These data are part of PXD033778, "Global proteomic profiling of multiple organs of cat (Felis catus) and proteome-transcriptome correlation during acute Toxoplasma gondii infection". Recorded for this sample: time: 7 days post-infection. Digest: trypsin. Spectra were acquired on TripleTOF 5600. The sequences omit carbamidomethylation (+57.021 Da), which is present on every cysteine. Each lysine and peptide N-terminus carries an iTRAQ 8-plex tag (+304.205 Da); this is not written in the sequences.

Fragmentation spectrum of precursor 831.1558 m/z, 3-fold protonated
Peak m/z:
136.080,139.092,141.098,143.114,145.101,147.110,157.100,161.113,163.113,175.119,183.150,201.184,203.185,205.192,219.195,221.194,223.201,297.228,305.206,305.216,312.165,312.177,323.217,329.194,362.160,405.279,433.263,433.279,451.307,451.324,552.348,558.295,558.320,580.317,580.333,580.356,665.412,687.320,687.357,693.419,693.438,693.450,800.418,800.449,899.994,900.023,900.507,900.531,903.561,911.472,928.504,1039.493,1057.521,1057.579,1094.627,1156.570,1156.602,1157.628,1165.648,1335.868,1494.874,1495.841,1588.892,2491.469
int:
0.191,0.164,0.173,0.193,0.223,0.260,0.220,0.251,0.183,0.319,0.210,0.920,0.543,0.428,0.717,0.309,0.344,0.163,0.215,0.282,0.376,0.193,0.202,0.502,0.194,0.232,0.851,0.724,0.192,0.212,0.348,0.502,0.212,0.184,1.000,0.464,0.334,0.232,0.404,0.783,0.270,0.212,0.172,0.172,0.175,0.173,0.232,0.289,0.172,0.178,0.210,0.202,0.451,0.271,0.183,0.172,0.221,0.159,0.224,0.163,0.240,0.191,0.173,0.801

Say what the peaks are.
175.119 [y(1) +R], 329.194 [y(3) +PG], 558.295 [y(6) +AGT], 800.418 [y(8) +IE], 1057.521 [y(10) +EQ], 1156.602 [y(11) +V], 1588.892 [y(12) +K], 900.023 [y(14)++ +PI], 433.279 [b(1) +Q], 580.333 [b(2) +F], 693.419 [b(3) +I], 903.561 [b(5) +PI], 1335.868 [b(6) +K], 312.165 [y(3)-NH3], 911.472 [y(9)-NH3], 405.279 [a(1)], 552.348 [a(2)], 900.531 [y(14)++ iso1]

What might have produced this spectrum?
QFIPIKVEQIEAGTPGR
How sure: 99%

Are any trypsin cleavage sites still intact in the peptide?
1 in total, after K6.

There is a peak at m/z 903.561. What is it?
m/z: 903.561 | Ion: b(5) | Description: the first 5 residues (QFIPI), charge 1+

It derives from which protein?
Thioredoxin reductase 1, cytoplasmic (TXNRD1, A0ABI7XWG7), residues 415 to 431.

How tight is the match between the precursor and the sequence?
Error +1.4 ppm vs. calculated m/z 831.1546.